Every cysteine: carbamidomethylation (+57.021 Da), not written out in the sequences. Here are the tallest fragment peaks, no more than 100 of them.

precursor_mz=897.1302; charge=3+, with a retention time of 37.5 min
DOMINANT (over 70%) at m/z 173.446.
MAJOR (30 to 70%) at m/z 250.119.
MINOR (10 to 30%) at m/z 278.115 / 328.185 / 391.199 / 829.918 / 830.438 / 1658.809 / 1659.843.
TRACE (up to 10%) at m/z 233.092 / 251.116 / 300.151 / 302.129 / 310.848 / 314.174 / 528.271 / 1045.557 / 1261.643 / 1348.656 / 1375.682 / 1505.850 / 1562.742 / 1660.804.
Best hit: NYIEAVLDLPWNSETNDVLDLKK, 0.60
What each peak is: 1045.557 = y9, 1261.643 = y11, 1375.682 = y12, 1658.809 = y14, 829.918 = y14²⁺, 278.115 = b2, 391.199 = b3, 250.119 = a2, 300.151 = internal EAV, 328.185 = internal VLD

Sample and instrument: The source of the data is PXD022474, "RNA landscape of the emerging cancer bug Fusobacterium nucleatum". The sample was prepared from Fusobacterium nucleatum subsp. nucleatum ATCC 23726. Experimental condition: strain: ATCC 23726. The digestion used trypsin. Instrument = Orbitrap Fusion; fragmentation = HCD.